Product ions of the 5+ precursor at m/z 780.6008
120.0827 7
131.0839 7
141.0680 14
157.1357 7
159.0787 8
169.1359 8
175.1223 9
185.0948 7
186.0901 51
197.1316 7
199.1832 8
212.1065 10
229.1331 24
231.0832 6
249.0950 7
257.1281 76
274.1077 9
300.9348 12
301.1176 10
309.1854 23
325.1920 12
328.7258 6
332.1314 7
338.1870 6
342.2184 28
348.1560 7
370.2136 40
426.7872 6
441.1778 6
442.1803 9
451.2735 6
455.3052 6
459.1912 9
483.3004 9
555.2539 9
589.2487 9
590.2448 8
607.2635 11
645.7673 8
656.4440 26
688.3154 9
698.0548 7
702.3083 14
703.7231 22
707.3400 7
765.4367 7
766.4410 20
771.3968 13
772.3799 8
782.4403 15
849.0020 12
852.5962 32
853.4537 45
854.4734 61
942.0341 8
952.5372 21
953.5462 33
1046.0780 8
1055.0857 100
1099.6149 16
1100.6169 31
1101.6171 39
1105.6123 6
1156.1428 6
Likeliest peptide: GGAAIIFADHGNSETM[Oxidation]TTPEGEPHTAHTTVPVPVIVTK
Posterior probability: 0.90
Chemical formula: C170H268N46O57S
Explained intensity: 41%
Neutral mass: 3897.968 Da
Stretches of unproven order: G1-A3, F7-M16, P19-E20, G21-E22, P23-V30, P31-V32, P33-K38
Ions assigned: y6 at 656.4440, y6^2 at 328.7258, y8^2 at 426.7872, y16^2 at 849.0020, y18^2 at 942.0341, y20^2 at 1055.0857, y20^3 at 703.7231, y21^2 at 1105.6123, y22^2 at 1156.1428, b3 at 186.0901, b4 at 257.1281, b5 at 370.2136, b6 at 483.3004, y20-18^2 at 1046.0780, a4 at 229.1331, a5 at 342.2184, a6 at 455.3052, immonium F at 120.0827

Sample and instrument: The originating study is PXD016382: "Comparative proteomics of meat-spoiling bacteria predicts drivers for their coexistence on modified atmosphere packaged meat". Sample details: material: bacterial cells; medium: meat simulation medium; time: exponential growth phase. Protein cleavage by trypsin. For these measurements the instrument was Q Exactive HF-X and fragmentation was done by HCD.